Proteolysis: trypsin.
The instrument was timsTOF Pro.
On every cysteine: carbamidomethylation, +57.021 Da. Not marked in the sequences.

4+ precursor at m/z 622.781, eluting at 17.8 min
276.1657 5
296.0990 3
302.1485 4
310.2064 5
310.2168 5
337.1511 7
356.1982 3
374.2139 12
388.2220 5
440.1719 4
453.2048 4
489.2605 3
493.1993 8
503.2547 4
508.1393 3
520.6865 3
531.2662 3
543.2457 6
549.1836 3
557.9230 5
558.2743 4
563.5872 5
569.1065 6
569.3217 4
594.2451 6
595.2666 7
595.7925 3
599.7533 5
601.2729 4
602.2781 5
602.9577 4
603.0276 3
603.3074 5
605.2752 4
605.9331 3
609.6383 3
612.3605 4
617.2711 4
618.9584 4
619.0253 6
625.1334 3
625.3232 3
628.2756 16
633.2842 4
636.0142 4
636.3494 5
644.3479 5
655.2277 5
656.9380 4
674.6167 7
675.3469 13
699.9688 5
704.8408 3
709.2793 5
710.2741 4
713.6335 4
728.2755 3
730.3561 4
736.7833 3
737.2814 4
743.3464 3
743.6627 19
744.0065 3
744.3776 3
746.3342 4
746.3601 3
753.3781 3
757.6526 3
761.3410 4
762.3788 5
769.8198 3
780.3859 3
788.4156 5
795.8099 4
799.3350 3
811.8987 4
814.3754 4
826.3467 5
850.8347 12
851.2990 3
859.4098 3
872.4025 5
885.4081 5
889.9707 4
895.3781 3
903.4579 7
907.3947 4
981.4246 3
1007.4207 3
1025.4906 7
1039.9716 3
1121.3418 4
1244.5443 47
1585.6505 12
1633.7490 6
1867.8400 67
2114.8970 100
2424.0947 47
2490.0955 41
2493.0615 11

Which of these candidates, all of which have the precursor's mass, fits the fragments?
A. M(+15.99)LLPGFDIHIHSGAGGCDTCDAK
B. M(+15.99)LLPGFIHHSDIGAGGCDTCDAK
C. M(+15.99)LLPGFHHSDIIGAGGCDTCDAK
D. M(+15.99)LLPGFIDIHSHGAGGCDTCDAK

Answer: D
Tally of matched b and y ions: 12 for A, 11 for B, 10 for C and 14 for D.

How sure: firm
Annotation: {"2114.8970": "y(20)", "1244.5443": "parent^2", "675.3469": "b(6)", "1585.6505": "y(15)", "374.2139": "b(3)", "850.8347": "y(16)^2", "493.1993": "y(4)", "903.4579": "b(8)", "594.2451": "y(5)", "709.2793": "y(6)", "302.1485": "int. PGF", "453.2048": "int. DIHS", "737.2814": "y(14)^2 13C", "907.3947": "y(17)^2", "356.1982": "b(3)-H2O", "743.3464": "y(21)^3", "728.2755": "y(14)-NH3^2", "736.7833": "y(14)^2", "753.3781": "b(14)^2", "744.3776": "b(14)-H2O^2", "757.6526": "b(21)^3", "851.2990": "y(7)-H2O"}